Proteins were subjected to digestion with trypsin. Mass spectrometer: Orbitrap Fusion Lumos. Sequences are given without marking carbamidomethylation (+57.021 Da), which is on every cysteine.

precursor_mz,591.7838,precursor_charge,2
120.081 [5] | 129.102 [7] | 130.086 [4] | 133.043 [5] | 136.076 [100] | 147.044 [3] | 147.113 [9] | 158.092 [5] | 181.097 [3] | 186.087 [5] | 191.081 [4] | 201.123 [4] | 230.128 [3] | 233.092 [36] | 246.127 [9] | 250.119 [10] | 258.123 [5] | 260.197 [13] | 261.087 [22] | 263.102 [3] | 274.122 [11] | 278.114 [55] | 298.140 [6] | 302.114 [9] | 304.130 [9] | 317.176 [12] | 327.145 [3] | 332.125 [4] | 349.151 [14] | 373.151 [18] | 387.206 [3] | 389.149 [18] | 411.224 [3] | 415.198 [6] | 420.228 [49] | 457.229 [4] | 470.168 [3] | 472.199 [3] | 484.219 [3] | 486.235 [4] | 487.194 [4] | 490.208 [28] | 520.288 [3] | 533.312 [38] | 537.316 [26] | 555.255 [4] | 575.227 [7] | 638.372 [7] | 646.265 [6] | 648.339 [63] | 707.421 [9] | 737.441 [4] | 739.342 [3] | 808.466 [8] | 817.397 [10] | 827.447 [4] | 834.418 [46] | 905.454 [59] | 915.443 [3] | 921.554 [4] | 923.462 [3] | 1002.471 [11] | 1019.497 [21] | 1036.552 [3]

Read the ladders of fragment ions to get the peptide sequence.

The neutral mass calculated from the precursor m/z 591.7838 and charge 2+ is 1181.553 Da.

y series, read from the C-terminus, starting from water plus a proton (19.018):
y1 147.113: +128.095 = K
y2 260.197: +113.084 = L/I
y3 420.228: +160.031 = C(+57.02)
y4 533.312: +113.084 = L/I
y5 648.339: +115.027 = D
y6 834.418: +186.079 = W
y7 905.454: +71.036 = A
y8 1019.497: +114.043 = N
Delta mass, final y ion to intact peptide (MH+): 163.06 = Y

The b series goes from the N-terminus, and its starting value is a proton (1.007):
b2 278.114: +277.107 = possibly N + Y (order not shown)
b3 349.151: +71.037 = A

With a calculated mass of 1181.554 Da, YNAWDICLK is the matched peptide. The steps do not tell L from I, so the letters chosen there are not shown by the ladders.

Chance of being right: 99%
Matched peaks:
129.102: y1-H2O
130.086: y1-NH3
133.043: immonium C(cam)
136.076: immonium Y
147.113: y1
158.092: internal NA-CO
186.087: internal NA
230.128: internal AW-CO
246.127: internal IC-CO
250.119: a2
258.123: internal AW
260.197: y2
261.087: b2-NH3
274.122: internal IC
278.114: b2
302.114: internal WD
332.125: b3-NH3
349.151: b3
373.151: internal AWD
387.206: internal ICL
389.149: internal DIC
415.198: internal WDI
420.228: y3
486.235: internal AWDI
487.194: internal NAWD
533.312: y4
575.227: internal WDIC
648.339: y5
817.397: y6-NH3
834.418: y6
905.454: y7
1002.471: y8-NH3
1019.497: y8
Probably mixed in: FDLTGIPPAPR, 2+, precursor 592.33. Ions: b2 263.102, y5 537.316, y7 707.421, y8 808.466, y9 921.554